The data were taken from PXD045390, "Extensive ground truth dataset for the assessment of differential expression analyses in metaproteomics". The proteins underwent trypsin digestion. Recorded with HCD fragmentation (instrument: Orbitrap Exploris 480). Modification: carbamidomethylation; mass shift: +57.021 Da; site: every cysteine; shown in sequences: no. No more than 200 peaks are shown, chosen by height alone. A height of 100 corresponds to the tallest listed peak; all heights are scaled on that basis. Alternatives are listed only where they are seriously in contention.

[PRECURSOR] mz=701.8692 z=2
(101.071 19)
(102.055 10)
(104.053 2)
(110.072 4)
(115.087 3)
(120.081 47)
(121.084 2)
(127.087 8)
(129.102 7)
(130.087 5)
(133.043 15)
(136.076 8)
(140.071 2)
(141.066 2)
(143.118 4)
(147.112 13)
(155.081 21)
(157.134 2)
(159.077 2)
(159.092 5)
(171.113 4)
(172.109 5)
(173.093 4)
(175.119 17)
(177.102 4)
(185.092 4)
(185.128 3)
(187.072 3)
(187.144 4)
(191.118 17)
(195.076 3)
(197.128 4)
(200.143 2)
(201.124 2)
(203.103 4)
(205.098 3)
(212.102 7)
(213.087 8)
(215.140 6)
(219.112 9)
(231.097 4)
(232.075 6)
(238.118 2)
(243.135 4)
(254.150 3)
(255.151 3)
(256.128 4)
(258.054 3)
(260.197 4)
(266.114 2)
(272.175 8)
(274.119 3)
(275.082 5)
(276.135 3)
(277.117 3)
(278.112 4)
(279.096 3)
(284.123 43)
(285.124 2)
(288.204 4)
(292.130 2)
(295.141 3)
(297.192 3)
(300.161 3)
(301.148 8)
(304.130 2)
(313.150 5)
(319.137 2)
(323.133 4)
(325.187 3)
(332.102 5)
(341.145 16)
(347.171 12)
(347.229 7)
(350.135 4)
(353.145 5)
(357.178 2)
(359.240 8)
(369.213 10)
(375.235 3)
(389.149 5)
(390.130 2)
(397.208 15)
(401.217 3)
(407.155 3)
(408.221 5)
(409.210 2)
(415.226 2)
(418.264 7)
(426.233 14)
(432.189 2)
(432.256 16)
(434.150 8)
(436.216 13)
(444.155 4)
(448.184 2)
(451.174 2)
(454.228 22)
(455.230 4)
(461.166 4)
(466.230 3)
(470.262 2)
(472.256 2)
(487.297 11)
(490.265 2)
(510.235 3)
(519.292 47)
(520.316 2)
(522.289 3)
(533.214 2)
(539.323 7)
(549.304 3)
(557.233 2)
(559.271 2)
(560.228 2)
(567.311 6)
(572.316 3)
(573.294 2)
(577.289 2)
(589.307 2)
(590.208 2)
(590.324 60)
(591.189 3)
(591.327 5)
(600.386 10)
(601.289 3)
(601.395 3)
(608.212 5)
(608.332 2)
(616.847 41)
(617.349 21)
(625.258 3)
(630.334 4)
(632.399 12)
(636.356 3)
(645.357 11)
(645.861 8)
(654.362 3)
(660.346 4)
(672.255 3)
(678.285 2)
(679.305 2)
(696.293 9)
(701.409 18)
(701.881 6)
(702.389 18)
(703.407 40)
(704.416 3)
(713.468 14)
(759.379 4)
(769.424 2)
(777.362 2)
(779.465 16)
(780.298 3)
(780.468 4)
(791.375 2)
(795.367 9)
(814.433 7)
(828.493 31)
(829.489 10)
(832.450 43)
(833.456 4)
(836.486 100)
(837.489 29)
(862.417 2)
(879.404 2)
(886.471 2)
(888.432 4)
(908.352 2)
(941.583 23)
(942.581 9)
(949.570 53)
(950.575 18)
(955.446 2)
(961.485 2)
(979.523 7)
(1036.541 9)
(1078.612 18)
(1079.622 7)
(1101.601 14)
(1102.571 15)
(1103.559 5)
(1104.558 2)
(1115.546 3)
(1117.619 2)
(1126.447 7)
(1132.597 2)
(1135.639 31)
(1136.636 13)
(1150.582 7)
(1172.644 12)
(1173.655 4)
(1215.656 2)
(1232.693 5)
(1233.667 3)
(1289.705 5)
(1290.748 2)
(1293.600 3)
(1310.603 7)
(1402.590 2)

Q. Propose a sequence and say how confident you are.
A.
- ETACLDLLQAIR, probability 0.99

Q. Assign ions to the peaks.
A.
175.12 → y1
288.20 → y2
359.24 → y3
487.30 → y4
600.39 → y5
713.47 → y6
828.49 → y7
941.58 → y8
1101.60 → y9
1172.64 → y10
231.10 → b2
1115.55 → b10
213.09 → b2-H2O
284.12 → b3-H2O
444.16 → b4-H2O
557.23 → b5-H2O
102.06 → a1
203.10 → a2
101.07 → immonium Q
133.04 → immonium C(cam)
285.12 → b3-H2O 13C
601.40 → y5 13C
942.58 → y8 13C
1173.66 → y10 13C
Probable second peptide in the scan: LGPGEIGFITASIK (2+, m/z 701.90): y1 147.11, b2 171.11, y2 260.20, b4 325.19, y3 347.23, y4 418.26, b5 454.23, b6 567.31, y6 632.40, y7 779.47, y8 836.49, y9 949.57, y10 1078.61, y11 1135.64, y12 1232.69, y13 1289.71